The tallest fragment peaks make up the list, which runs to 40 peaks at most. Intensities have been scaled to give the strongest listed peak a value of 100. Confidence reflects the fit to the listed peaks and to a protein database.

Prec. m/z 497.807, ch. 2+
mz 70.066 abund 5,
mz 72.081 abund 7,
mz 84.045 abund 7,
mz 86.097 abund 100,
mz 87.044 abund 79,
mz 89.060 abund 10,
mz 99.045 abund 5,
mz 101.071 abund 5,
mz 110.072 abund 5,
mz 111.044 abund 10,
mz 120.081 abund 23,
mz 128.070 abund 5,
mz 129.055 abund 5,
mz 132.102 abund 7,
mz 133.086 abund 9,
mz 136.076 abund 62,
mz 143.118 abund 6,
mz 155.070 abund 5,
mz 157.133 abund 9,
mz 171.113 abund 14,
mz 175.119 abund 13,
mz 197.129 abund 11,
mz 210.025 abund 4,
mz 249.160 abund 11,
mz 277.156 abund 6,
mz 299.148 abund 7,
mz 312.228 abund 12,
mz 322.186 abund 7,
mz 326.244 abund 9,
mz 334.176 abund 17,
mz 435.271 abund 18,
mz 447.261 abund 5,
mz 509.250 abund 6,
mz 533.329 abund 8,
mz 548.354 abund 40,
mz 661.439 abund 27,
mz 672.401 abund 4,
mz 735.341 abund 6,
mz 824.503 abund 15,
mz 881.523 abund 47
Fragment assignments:
175.119,y1
322.186,y2
435.271,y3
548.354,y4
661.439,y5
824.503,y6
881.523,y7
171.113,b2
334.176,b3
447.261,b4
143.118,a2
249.160,YL-28 internal
277.156,YL internal
86.097,L/I immonium
120.081,F immonium
136.076,Y immonium
Peptide call: IGYLLIFR (confidence 0.99)
Mods: none
Calculated mass: 993.6011 Da
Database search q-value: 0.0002
Observed mass: 993.599 Da
Order not shown by the fragments: none

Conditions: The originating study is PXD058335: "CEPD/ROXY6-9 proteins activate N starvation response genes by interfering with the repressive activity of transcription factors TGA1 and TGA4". The sample analysed here came from Arabidopsis thaliana. Sample conditions: strain: Col-0; material: root; treatment: biotin 150 µM, 1 h; extract: streptavidin pull-down of biotinylated proteins. The protease used was trypsin. Spectrometer: Q Exactive HF. Fragment peaks have been charge-reduced to 1+ wherever their charge could be determined.